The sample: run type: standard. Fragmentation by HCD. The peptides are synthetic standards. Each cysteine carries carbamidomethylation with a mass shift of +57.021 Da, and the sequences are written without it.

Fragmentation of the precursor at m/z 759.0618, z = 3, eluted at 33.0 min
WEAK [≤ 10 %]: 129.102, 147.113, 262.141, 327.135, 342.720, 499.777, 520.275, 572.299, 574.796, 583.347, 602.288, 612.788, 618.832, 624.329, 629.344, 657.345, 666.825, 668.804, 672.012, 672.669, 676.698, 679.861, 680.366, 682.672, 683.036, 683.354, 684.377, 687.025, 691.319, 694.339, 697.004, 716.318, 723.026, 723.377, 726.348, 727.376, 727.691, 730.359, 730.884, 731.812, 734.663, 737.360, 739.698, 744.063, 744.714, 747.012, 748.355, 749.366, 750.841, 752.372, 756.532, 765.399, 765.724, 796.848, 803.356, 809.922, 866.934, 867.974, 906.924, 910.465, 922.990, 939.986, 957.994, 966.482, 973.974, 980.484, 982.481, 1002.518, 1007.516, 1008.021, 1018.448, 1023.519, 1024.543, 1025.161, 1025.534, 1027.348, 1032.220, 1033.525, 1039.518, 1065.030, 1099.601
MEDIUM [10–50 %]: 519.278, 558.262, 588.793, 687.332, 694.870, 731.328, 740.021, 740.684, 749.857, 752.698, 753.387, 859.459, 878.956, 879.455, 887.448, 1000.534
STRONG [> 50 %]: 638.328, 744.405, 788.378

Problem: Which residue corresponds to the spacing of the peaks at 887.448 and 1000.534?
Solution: Difference 113.086, in line with leucine or isoleucine (L/I) (residue mass 113.084).

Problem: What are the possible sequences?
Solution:
1. AARSGDVPGVEHVLVPGDTGVDK, 0.99

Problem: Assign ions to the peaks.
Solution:
  744.405 b15(2+)
  638.328 b13(2+)
  788.378 y8
  753.387 parent-17(3+)
  694.870 b14(2+)
  1000.534 y10
  588.793 b12(2+)
  879.455 b18(2+) iso1
  887.448 y9
  859.459 y17(2+)
  519.278 y5
  878.956 b18(2+)
  558.262 b6
  618.832 y12(2+)
  980.484 y20-17(2+)
  1065.030 b22(2+)
  683.354 y13(2+)
  1099.601 y11
  1008.021 b21(2+) iso1
  809.922 y16(2+)
  147.113 y1
  129.102 y1-18
  1007.516 b21(2+)
  1039.518 b11
  691.319 y7
  737.360 b8-17
  910.465 b10
  262.141 y2
  957.994 b20(2+)

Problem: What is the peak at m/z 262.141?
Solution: m/z 262.141 is identified as y2, representing the last 2 residues (DK), charge 1+.